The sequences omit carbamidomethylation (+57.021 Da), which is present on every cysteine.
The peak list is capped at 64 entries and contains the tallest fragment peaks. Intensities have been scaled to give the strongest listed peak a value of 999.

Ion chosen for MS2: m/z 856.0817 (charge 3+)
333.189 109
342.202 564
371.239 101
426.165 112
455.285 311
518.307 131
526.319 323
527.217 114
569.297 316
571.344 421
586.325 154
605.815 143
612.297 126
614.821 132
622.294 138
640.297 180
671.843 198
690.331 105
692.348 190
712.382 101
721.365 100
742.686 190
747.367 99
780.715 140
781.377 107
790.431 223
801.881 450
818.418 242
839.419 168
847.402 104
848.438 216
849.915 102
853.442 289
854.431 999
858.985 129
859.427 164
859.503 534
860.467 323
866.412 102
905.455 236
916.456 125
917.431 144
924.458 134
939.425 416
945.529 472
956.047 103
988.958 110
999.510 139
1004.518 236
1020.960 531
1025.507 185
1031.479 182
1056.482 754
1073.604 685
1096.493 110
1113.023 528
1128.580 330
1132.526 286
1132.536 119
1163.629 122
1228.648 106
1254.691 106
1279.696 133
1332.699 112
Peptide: DIILAYM(+15.99)QN(+0.98)GEYLTPDHGFPVR (80%)
Neutral mass: 2565.223 Da
Marked peaks:
371.239  y3
518.307  y4
712.382  y6
924.458  y8
1025.507  y9
801.881  y14++
939.425  y16++
1020.960  y17++
1056.482  y18++
1113.023  y19++
342.202  b3
455.285  b4
526.319  b5
988.958  y17-CH4SO++
818.418  b7-H2O

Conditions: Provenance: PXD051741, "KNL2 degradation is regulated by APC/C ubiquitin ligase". Source organism: Arabidopsis thaliana. The proteins were cleaved with trypsin. Data acquired on maXis.